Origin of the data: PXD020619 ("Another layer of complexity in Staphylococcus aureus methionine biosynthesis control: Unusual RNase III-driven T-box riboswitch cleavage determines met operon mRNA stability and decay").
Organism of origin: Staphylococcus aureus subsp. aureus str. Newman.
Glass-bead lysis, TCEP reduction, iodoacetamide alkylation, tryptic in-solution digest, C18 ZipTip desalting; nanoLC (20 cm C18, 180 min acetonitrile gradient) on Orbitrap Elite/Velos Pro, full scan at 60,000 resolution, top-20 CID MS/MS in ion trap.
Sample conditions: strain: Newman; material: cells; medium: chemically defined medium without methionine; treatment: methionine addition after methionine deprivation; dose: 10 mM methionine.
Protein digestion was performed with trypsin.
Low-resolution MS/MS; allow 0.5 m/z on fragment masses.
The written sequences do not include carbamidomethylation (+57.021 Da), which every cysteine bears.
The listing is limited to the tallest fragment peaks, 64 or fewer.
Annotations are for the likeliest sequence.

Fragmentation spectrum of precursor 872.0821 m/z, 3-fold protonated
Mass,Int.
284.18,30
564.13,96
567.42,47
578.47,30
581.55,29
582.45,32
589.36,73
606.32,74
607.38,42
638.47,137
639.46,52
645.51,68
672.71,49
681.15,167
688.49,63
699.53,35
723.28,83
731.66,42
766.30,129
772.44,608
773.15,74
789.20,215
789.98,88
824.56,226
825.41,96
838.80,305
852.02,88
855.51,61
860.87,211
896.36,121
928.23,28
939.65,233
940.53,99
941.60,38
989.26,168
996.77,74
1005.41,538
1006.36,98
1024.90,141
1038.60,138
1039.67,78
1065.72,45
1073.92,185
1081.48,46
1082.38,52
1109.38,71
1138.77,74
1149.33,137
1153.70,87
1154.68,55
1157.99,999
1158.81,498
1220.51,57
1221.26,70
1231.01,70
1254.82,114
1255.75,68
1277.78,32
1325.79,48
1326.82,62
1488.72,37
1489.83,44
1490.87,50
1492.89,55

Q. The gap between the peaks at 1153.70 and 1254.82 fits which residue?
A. The spacing comes out at 101.12. That corresponds to threonine (T), residue mass 101.05.

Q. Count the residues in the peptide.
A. A total of 23 residues.

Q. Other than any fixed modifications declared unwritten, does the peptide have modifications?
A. Yes, the following: a heavy SILAC label on K23.

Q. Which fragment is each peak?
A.
567.42  y5
638.47  y6 +A
824.56  y7 +W
939.65  y8 +D
1038.60  y9 +V
1153.70  y10 +D
1254.82  y11 +T
1325.79  y12 +A
1488.72  y13 +Y
928.23  y16++ +THQ
1005.41  y18++ +PG
1073.92  y19++ +H
1109.38  y20++ +A
1157.99  y21++ +P
772.44  y21+++
606.32  b5
564.13  b10++
645.51  b11++ +Y
681.15  b12++ +A
731.66  b13++ +T
789.20  b14++ +D
838.80  b15++ +V
896.36  b16++ +D
989.26  b17++ +W
1024.90  b18++ +A
1081.48  b19++ +N
589.36  b5-NH3
639.46  y6 M+1
825.41  y7 M+1
940.53  y8 M+1
1039.67  y9 M+1
1154.68  y10 M+1
1255.75  y11 M+1

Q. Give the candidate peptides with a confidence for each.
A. WNPAHPGTHQYATDVDWANINAK(+8.01) - 99%

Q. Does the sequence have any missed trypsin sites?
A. None.

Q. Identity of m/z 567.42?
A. m/z 567.42, ion y5, the last 5 residues (NINAK), charge 1+.